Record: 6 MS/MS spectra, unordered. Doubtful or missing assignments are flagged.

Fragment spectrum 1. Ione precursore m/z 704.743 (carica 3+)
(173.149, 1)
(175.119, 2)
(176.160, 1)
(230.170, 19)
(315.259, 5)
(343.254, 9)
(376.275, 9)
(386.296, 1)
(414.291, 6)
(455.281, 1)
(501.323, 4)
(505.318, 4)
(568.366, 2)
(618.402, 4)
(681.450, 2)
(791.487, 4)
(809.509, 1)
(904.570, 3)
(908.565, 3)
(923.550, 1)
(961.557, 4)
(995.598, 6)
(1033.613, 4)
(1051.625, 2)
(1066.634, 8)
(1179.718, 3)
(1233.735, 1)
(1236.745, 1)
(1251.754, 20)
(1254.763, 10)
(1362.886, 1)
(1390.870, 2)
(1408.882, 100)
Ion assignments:
| m/z | ion |
|---|---|
| 175.12 | y1 |
| 961.56 | y8 |
| 455.28 | b2 |
| 568.37 | b3 |
| 681.45 | b4 |
| 809.51 | b5 |
| 923.55 | b6 |
| 230.17 | whole tag |
Call: [TMT6plex]-PQLLQNIN[Deamidated]GIIEAFRR, very likely, 85%
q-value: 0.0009
Observed mass: 2111.207 Da

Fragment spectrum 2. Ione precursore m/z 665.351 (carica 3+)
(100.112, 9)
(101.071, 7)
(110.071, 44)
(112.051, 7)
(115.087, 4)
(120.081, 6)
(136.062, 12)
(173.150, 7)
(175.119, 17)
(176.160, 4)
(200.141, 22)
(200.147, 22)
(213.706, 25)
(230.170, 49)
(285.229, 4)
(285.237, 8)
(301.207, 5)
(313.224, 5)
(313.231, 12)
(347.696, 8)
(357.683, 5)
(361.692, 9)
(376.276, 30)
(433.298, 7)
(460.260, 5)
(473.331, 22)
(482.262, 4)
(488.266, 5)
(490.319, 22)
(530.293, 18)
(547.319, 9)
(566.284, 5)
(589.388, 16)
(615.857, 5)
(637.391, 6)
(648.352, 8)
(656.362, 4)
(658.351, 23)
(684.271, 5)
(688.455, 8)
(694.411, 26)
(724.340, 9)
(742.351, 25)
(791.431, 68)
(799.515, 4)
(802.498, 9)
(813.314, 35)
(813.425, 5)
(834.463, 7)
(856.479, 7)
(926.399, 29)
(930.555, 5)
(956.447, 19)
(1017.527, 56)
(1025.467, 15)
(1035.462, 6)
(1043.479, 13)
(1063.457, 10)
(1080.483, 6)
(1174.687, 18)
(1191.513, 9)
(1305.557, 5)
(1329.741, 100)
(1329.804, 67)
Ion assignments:
| m/z | ion |
|---|---|
| 376.28 | y1 |
| 433.30 | y2 |
| 490.32 | y3 |
| 637.39 | y4 |
| 694.41 | y5 |
| 460.26 | y11^3+ |
| 813.43 | y13^2+ |
| 742.35 | b4 |
| 956.45 | b6 |
| 1043.48 | b7 |
| 724.34 | b4-H2O |
| 1025.47 | b7-H2O |
| 101.07 | Imm-Q |
| 110.07 | Imm-H |
| 120.08 | Imm-F |
| 230.17 | whole tag |
Call: [TMT6plex]-HC[Carbamidomethyl]SQVDSVRGFGGK[TMT6plex] at M+2, very likely, 90%
Observed mass: 1993.031 Da (M+2 peak)

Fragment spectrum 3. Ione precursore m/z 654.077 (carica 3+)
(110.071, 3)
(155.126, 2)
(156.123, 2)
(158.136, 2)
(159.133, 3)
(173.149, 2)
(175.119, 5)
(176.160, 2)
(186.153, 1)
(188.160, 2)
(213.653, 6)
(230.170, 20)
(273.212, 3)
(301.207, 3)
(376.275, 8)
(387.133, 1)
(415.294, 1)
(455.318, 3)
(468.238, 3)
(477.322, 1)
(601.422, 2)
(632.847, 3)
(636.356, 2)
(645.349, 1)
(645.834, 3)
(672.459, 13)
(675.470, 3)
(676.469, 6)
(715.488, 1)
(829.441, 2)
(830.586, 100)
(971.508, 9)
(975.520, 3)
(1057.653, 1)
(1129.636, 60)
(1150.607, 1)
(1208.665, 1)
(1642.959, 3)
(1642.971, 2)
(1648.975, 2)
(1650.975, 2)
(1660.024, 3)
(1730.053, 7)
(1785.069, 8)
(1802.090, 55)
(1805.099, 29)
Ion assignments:
| m/z | ion |
|---|---|
| 376.28 | y1 |
| 830.59 | y3 |
| 301.21 | b1 |
| 715.49 | b3 |
| 1129.64 | b7 |
| 273.21 | a1 |
| 455.32 | int. PK[TMT6plex] |
| 230.17 | whole tag |
Call: [TMT6plex]-AGK[TMT6plex]NQGDPK[TMT6plex]K[TMT6plex] at M+1, long shot, 35%
Observed mass: 1959.209 Da (M+1 peak)

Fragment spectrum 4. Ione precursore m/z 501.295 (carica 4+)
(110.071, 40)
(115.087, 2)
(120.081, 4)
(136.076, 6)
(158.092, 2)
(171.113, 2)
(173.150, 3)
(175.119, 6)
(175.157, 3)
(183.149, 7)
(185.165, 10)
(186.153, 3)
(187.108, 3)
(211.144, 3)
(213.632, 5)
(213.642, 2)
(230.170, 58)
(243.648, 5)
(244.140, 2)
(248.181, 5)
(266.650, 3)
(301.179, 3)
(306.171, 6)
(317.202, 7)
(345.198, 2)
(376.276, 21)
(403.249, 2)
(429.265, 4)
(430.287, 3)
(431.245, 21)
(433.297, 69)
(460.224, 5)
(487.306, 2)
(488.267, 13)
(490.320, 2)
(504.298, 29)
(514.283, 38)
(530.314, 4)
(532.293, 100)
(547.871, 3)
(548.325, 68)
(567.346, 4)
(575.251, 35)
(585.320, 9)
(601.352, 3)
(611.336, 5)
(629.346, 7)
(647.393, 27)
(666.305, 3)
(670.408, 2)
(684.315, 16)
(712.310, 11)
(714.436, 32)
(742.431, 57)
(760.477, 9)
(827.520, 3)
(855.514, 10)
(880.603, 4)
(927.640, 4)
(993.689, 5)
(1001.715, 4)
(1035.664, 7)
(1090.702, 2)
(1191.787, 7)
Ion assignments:
| m/z | ion |
|---|---|
| 376.28 | y1 |
| 880.60 | y3 |
| 993.69 | y4 |
| 547.87 | y5^2+ |
| 1191.79 | y6 |
| 345.20 | b1 |
| 460.22 | b2 |
| 575.25 | b3 |
| 712.31 | b4 |
| 317.20 | a1 |
| 684.32 | a4 |
| 110.07 | Imm-H |
| 120.08 | Imm-F |
| 230.17 | whole tag |
Call: [TMT6plex]-DDDHVPTLFK[TMT6plex]K[TMT6plex], near certain, 99%
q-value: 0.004
Observed mass: 2001.151 Da

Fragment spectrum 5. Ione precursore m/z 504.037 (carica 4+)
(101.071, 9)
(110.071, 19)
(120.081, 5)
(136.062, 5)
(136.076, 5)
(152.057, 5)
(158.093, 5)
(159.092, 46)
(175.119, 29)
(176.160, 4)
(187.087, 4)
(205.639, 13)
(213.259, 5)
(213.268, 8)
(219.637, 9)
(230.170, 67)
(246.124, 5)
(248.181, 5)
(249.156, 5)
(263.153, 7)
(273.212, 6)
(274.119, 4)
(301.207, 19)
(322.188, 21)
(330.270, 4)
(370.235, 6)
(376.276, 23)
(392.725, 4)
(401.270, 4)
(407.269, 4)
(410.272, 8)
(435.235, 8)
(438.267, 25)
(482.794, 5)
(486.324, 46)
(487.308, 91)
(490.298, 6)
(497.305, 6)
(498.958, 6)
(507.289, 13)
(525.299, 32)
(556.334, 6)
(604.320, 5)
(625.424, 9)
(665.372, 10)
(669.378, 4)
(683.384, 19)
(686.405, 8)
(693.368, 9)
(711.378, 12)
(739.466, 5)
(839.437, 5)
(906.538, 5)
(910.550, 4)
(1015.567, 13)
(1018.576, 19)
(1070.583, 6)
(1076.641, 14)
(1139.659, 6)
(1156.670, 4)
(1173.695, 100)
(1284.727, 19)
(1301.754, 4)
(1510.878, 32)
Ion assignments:
| m/z | ion |
|---|---|
| 175.12 | y1 |
| 435.24 | y3 |
| 906.54 | y5 |
| 1076.64 | y7 |
| 1173.70 | y8 |
| 1301.75 | y9 |
| 301.21 | b1 |
| 438.27 | b2 |
| 219.64 | b2^2+ |
| 525.30 | b3 |
| 263.15 | b3^2+ |
| 711.38 | b4 |
| 839.44 | b5 |
| 158.09 | y1-NH3 |
| 1156.67 | y8-NH3 |
| 1284.73 | y9-NH3 |
| 507.29 | b3-H2O |
| 693.37 | b4-H2O |
| 273.21 | a1 |
| 410.27 | a2 |
| 497.31 | a3 |
| 683.38 | a4 |
| 246.12 | int. SW-CO |
| 274.12 | int. SW |
| 625.42 | int. PGIK[TMT6plex] |
| 739.47 | int. PGIK[TMT6plex]N |
| 101.07 | Imm-Q |
| 110.07 | Imm-H |
| 136.08 | Imm-Y |
| 159.09 | Imm-W |
| 230.17 | whole tag |
Call: [TMT6plex]-AHSWQPGIK[TMT6plex]NPYR at M+1, near certain, 99%
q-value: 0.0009
Observed mass: 2012.119 Da (M+1 peak)

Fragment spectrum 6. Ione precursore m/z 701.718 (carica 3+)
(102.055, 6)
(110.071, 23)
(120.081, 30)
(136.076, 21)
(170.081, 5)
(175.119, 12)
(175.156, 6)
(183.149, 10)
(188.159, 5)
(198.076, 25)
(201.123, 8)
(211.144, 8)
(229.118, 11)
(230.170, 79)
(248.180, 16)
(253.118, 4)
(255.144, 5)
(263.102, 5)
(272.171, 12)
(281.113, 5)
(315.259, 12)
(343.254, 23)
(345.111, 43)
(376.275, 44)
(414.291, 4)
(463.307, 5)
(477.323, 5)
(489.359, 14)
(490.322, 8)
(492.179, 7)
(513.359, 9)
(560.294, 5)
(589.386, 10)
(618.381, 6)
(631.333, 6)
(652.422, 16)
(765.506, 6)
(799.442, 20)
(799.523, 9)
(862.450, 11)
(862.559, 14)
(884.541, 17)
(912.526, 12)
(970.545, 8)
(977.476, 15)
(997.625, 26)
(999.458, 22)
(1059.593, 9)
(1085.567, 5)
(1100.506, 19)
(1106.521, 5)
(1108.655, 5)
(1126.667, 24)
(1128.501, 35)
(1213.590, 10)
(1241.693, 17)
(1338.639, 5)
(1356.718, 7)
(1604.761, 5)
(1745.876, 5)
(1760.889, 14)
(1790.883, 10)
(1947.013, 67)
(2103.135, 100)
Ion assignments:
| m/z | ion |
|---|---|
| 376.28 | y1 |
| 489.36 | y2 |
| 652.42 | y3 |
| 765.51 | y4 |
| 862.56 | y5 |
| 1126.67 | y7 |
| 1241.69 | y8 |
| 1356.72 | y9 |
| 1760.89 | y12 |
| 343.25 | b1 |
| 490.32 | b2 |
| 618.38 | b3 |
| 862.45 | b5 |
| 977.48 | b6 |
| 1128.50 | b7 |
| 1338.64 | b9 |
| 1108.66 | y7-H2O |
| 315.26 | a1 |
| 1100.51 | a7 |
| 2103.14 | precursor |
| 102.06 | Imm-E |
| 120.08 | Imm-F |
| 136.08 | Imm-Y |
| 230.17 | whole tag |
Call: [TMT6plex]-LFQEDDEIPLYLK[TMT6plex] and a sodium ion in place of a proton (+21.982 Da), position not fixed by the fragments, very likely, 90%
Observed mass: 2102.132 Da

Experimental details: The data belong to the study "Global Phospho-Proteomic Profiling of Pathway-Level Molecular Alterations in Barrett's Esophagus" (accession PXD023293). The sample material stems from Homo sapiens. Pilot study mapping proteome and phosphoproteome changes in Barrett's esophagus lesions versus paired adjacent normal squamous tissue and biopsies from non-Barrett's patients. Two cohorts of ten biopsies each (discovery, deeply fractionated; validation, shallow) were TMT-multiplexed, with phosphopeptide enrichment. The enzyme used for digestion was trypsin. Measured on Q Exactive HF-X. Peaks come from MaxQuant's processed lists, in which most multiply charged fragments are given as 1+.